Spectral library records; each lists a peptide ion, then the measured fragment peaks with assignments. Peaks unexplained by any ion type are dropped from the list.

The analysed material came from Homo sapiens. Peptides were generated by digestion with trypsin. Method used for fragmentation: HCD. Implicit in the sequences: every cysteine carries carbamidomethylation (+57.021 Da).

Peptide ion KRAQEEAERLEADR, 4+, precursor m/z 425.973
-----
1. 134.592 40 [b2-NH3(2+)]
2. 158.092 59 [y1-NH3]
3. 175.118 475 [y1]
4. 178.623 57 [b3(2+)]
5. 234.139 140 [b4-NH3(2+)]
6. 268.176 209 [b2-NH3]
7. 273.118 41 [y2-NH3]
8. 290.146 119 [y2]
9. 298.660 88 [b5-NH3(2+)]
10. 339.213 70 [b3-NH3]
11. 356.239 73 [b3]
12. 361.182 207 [y3]
13. 380.208 172 [y6(2+)]
14. 421.714 84 [p-NH3(4+)]
15. 421.965 82 [p-NH3(4+)+i]
16. 435.723 51 [y7-H2O(2+)]
17. 444.728 267 [y7(2+)]
18. 467.270 224 [b4-NH3]
19. 472.212 55 [y4-H2O]
20. 480.247 999 [y8(2+)]
21. 484.297 51 [b4]
22. 490.224 158 [y4]
23. 524.927 245 [y13(3+)]
24. 535.763 320 [y9-H2O(2+)]
25. 544.768 561 [y9(2+)]
26. 596.312 108 [b5-NH3]
27. 600.282 124 [y10-H2O(2+)]
28. 603.307 153 [y5]
29. 609.289 276 [y10(2+)]
30. 664.805 80 [y11-NH3(2+)]
31. 708.838 45 [y12(2+)]
32. 742.382 63 [b6]
-----
Estimated confidence: confident

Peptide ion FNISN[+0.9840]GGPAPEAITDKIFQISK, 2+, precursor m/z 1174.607
-----
1. 120.080 150 [immonium F]
2. 129.102 108 [y1-H2O]
3. 147.112 58 [y1]
4. 200.138 53 [int(NI-CO)]
5. 201.123 78 [int(IS)]
6. 226.117 71 [int(GPA)]
7. 227.102 66 [int(PE)]
8. 228.133 52 [int(NI)]
9. 234.122 83 [a2]
10. 234.144 226 [y2]
11. 244.128 58 [int(DK)]
12. 245.091 100 [b2-NH3]
13. 262.117 999 [b2]
14. 276.133 97 [int(FQ)]
15. 283.139 56 [int(GGPA)]
16. 298.138 158 [int(APE)]
17. 315.165 58 [int(NIS)]
18. 347.227 181 [y3]
19. 375.201 122 [b3]
20. 389.215 63 [int(IFQ)]
21. 411.222 76 [int(PEAI)]
22. 445.205 53 [b4-NH3]
23. 458.259 84 [y4-NH3]
24. 462.231 78 [b4]
25. 475.285 125 [y4]
26. 579.311 49 [int(PAPEAI)]
27. 622.353 257 [y5]
28. 627.295 93 [int(PEAITD)]
29. 735.436 72 [y6]
30. 745.413 209 [y13(2+)]
31. 829.459 66 [y15(2+)]
32. 841.381 48 [b9-H2O]
33. 859.387 73 [b9]
34. 863.530 192 [y7]
35. 886.475 82 [y17(2+)]
36. 978.558 103 [y8]
37. 987.506 62 [y19(2+)]
38. 1079.605 235 [y9]
39. 1192.690 103 [y10]
40. 1263.727 131 [y11]
41. 1392.778 56 [y12]
42. 1471.809 52 [y13-H2O]
43. 1489.818 535 [y13]
44. 1657.907 135 [y15]
45. 1714.932 78 [y16]
46. 1771.955 69 [y17]
47. 1974.006 58 [y19]
-----
Estimated confidence: confident

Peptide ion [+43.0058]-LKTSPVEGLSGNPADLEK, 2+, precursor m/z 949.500
-----
1. 129.102 999 [a1]
2. 130.086 96 [y1-NH3]
3. 147.112 182 [y1]
4. 157.097 62 [b1]
5. 169.133 91 [int(PV-CO)]
6. 197.128 68 [int(PV)]
7. 229.117 65 [int(VE)]
8. 258.144 201 [y2-H2O]
9. 268.164 135 [b2-NH3]
10. 276.154 167 [y2]
11. 283.139 64 [int(NPA)]
12. 284.123 280 [int(PAD)]
13. 285.191 144 [b2]
14. 299.170 70 [int(KTS-H2O)]
15. 317.180 83 [int(KTS)]
16. 326.169 96 [int(PVE)]
17. 368.227 162 [b3-H2O]
18. 369.212 70 [b3-NH3]
19. 383.191 65 [int(PVEG)]
20. 386.238 230 [b3]
21. 389.238 229 [y3]
22. 397.206 104 [int(PADL)]
23. 455.259 176 [b4-H2O]
24. 473.269 178 [b4]
25. 504.264 187 [y4]
26. 526.248 131 [int(PADLE)]
27. 583.306 67 [int(PVEGLS)]
28. 654.344 63 [y6-H2O]
29. 672.353 815 [y6]
30. 713.365 72 [y14(2+)]
31. 713.861 73 [y14(2+)+i]
32. 786.396 88 [y7]
33. 843.417 188 [y8]
34. 871.447 147 [y17(2+)]
35. 930.448 319 [y9]
36. 1043.532 90 [y10]
37. 1100.553 356 [y11]
38. 1226.637 76 [b12]
39. 1229.595 237 [y12]
40. 1328.667 86 [y13]
41. 1408.700 61 [y14-NH3]
42. 1425.716 627 [y14]
43. 1509.749 63 [b15]
44. 1512.747 245 [y15]
45. 1613.794 193 [y16]
-----
Estimated confidence: confident